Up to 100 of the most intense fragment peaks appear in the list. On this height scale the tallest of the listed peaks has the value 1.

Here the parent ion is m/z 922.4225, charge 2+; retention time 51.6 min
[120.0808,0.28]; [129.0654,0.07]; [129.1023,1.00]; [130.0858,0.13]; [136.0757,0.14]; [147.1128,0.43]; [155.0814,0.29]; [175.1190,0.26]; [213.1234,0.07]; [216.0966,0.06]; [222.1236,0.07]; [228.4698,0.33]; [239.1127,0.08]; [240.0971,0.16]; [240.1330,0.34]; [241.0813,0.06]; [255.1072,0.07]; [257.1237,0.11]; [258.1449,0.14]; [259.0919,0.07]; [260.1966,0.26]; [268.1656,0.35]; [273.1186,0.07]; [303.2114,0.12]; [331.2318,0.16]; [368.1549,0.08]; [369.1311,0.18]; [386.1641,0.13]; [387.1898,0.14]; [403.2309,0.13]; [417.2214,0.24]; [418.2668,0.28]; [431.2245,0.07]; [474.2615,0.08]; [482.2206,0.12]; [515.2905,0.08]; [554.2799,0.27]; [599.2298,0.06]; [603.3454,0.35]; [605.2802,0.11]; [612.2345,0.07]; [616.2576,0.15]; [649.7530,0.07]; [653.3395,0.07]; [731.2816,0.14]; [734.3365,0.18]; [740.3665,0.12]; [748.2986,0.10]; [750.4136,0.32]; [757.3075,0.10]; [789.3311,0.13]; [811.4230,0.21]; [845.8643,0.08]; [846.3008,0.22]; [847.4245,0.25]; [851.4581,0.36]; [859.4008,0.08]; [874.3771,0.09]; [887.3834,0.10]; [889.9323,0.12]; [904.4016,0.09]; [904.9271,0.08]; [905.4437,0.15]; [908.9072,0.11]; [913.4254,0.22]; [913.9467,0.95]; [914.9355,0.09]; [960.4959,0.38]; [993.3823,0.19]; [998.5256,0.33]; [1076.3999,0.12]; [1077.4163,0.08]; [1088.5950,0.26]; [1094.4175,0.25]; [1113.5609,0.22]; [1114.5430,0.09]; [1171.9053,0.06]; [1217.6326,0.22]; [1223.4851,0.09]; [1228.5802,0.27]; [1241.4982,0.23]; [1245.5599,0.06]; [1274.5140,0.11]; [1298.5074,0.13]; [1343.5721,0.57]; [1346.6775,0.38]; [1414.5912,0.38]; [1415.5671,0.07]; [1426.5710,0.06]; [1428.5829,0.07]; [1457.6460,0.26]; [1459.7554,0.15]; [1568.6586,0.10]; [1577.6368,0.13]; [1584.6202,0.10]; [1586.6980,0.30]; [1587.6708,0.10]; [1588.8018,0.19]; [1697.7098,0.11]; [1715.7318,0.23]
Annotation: 147.1128 (y1+ +K), 260.1966 (y2+ +L), 331.2318 (y3+ +A), 418.2668 (y4+ +S), 603.3454 (y6+ +GQ), 750.4136 (y7+ +F), 851.4581 (y8+ +T), 998.5256 (y9+ +F), 1113.5609 (y10+ +D), 1228.5802 (y11+ +D), 1457.6460 (y13+ +ND), 1586.6980 (y14+ +E), 1715.7318 (y15+ +E), 258.1449 (b2+ +KE), 387.1898 (b3+ +E), 616.2576 (b5+ +ND), 731.2816 (b6+ +D), 846.3008 (b7+ +D), 993.3823 (b8+ +F), 1094.4175 (b9+ +T), 1241.4982 (b10+ +F), 1298.5074 (b11+ +G), 649.7530 (b11++), 1426.5710 (b12+ +Q), 757.3075 (b13++ +S), 1584.6202 (b14+ +A), 1697.7098 (b15+ +L), 129.1023 (y1-H2O+), 130.0858 (y1-NH3+), 417.2214 (y8-H2O++), 1568.6586 (y14-H2O+), 240.1330 (b2-H2O+), 599.2298 (b5-NH3+), 1076.3999 (b9-H2O+), 1077.4163 (b9-NH3+), 1223.4851 (b10-H2O+), 612.2345 (b10-H2O++), 748.2986 (b13-H2O++), 913.4254 (p-H2O++), 216.0966 (int. QS), 241.0813 (int. EE-H2O), 255.1072 (int. GQS-H2O), 259.0919 (int. EE), 273.1186 (int. GQS), 120.0808 (immonium F)
Matches:
1) KEENDDDFTFGQSALK - 99%
Formula: C79H118N20O31; Theoretical neutral mass: 1842.8272 Da; Precursor mass error: +1.8 ppm; Intensity explained: 49%; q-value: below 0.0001; From protein: S1 RNA-binding domain-containing protein 1 (SRBD1, Q8N5C6); Location: 167-182; Organism: Homo sapiens
Likely interfering peptide: QQEIEEKLIEEETAR (2+), giving 175.1190 (y1+), 257.1237 (b2+), 386.1641 (b3+), 960.4959 (y8+), 1088.5950 (y9+), 1217.6326 (y10+), 1346.6775 (y11+), 1459.7554 (y12+), 1588.8018 (y13+)

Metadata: Sample source (organism): Homo sapiens. The sample: strain: HEK-293T; material: nuclear extract; extract: mNeonGreen-Trap immunoprecipitation. The peptides come from proteins digested with trypsin. These are HCD spectra acquired on Orbitrap Exploris 480.